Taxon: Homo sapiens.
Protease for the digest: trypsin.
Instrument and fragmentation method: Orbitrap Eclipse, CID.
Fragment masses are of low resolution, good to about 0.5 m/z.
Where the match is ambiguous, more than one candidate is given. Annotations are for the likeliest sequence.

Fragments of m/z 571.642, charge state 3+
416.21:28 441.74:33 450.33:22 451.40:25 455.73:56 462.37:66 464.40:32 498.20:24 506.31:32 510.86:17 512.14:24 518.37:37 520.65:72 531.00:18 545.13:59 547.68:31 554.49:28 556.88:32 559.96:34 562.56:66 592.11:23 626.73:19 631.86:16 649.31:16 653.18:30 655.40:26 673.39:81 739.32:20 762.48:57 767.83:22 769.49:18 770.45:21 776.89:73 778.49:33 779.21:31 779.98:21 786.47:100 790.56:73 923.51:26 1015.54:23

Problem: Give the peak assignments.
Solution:
mz,ion
416.21,y3
545.13,y4
673.39,y5
786.47,y6
923.51,y7
462.37,y7^2
531.00,y8^2
653.18,b3
790.56,b4
464.40,b5^2
520.65,b6^2
649.31,b8^2

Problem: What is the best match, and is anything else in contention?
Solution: [+304.2071]-AYNHHIQELQR (prob. 99%)